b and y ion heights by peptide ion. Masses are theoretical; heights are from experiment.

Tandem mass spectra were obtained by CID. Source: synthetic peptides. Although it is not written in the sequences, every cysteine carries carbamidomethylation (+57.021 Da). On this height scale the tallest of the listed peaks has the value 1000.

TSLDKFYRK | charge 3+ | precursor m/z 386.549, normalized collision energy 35
147.113; 50 = y1
189.087; 140 = b2
307.176; 60 = y4²⁺
346.684; 20 = b6²⁺
371.224; 310 = y5²⁺
417.198; 40 = b4
428.737; 150 = y6²⁺
466.277; 40 = y3
485.279; 1000 = y7²⁺
506.267; 50 = b8²⁺
528.795; 760 = y8²⁺
613.346; 40 = y4

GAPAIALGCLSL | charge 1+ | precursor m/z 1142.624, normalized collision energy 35
410.240; 30 = b5
481.277; 100 = b6
492.249; 30 = y4
549.270; 70 = y5
594.361; 290 = b7
651.382; 140 = b8
662.354; 210 = y6
733.391; 230 = y7
811.413; 400 = b9
846.475; 110 = y8
924.497; 1000 = b10
1011.529; 900 = b11
1014.565; 760 = y10

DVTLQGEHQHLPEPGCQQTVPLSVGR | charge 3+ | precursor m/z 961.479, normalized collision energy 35
316.150; 20 = b3
331.209; 20 = y3
418.241; 40 = y4
429.234; 10 = b4
531.325; 10 = y5
573.270; 80 = b10²⁺
614.314; 10 = b6
628.378; 900 = y6
629.812; 340 = b11²⁺
678.339; 20 = b12²⁺
699.862; 1000 = y13²⁺
727.446; 130 = y7
743.357; 260 = b7
791.386; 20 = b14²⁺
812.909; 760 = y15²⁺
819.897; 30 = b15²⁺
828.494; 200 = y8
869.451; 200 = y16²⁺
880.416; 80 = b8
899.912; 50 = b16²⁺
937.981; 100 = y17²⁺
1002.010; 30 = y18²⁺
1008.474; 60 = b9
1027.971; 110 = b18²⁺
1070.539; 150 = y19²⁺
1078.495; 50 = b19²⁺
1084.611; 70 = y10
1128.029; 330 = b20²⁺
1135.061; 20 = y20²⁺
1145.533; 180 = b10
1163.572; 210 = y21²⁺
1227.601; 50 = y22²⁺
1233.098; 20 = b22²⁺
1244.642; 40 = y11
1258.617; 680 = b11
1276.614; 10 = b23²⁺
1284.143; 50 = y23²⁺
1301.663; 40 = y12
1326.148; 30 = b24²⁺
1334.667; 30 = y24²⁺
1354.658; 20 = b25²⁺
1355.670; 10 = b12
1398.716; 310 = y13
1484.713; 360 = b13
1527.758; 20 = y14
1624.811; 100 = y15
1737.895; 20 = y16

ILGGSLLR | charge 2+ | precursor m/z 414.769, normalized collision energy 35
227.175; 350 = b2
284.197; 30 = b3
341.218; 20 = b4
358.227; 30 = y7²⁺
401.287; 40 = y3
428.250; 20 = b5
488.319; 10 = y4
541.334; 10 = b6
545.341; 20 = y5
602.362; 1000 = y6
715.446; 50 = y7